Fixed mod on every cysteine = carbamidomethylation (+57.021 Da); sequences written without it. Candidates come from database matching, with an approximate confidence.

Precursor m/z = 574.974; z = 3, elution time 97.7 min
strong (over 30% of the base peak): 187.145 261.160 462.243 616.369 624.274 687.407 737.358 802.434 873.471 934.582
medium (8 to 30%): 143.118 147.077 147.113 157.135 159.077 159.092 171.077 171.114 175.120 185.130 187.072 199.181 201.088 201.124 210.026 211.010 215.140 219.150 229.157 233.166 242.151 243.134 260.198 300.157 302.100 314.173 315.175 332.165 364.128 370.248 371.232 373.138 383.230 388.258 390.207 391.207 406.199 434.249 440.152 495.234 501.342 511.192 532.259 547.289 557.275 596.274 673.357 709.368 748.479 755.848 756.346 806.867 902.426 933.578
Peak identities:
147.113: y1 +K
260.198: y2 +L
388.258: y3 +Q
501.342: y4 +I
616.369: y5 +D
687.407: y6 +A
802.434: y7 +D
873.471: y8 +A
185.130: b2 +IA
332.165: b3 +M(ox)
495.234: b4 +Y
624.274: b5 +E
737.358: b6 +L
370.248: y3-H2O
371.232: y3-NH3
673.357: b6-CH4SO
157.135: a2
596.274: a5
300.157: int. LAD
302.100: int. DAD
373.138: int. ADAD
406.199: int. YEL
440.152: int. M(ox)YE
511.192: int. AM(ox)YE
Best candidate: IAM(ox)YELLADADIQLK - 99%
PTMs: oxidation on M3
Explained intensity: 41%
Bonds covered: 13 of 14
Source protein: Laminin subunit alpha-3 (LAMA3, Q16787)
Position in protein: 1009-1023
Precursor neutral mass: 1721.900 Da
Stretches of unproven order: I1-A2

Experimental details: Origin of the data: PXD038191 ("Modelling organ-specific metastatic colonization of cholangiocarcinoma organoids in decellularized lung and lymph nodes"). The sample derives from Homo sapiens. Decellularized human lung and lymph node extracellular matrix scaffolds were profiled by proteomics to define tissue-specific ECM composition. The scaffolds serve as a model of metastatic colonization by cholangiocarcinoma organoids. This deposit covers the decellularized tissue samples, label-free. Recorded for this sample: material: decellularized lung tissue. Peptides were generated by digestion with trypsin. The measurements used Orbitrap Fusion Lumos as the mass spectrometer and HCD for fragmentation.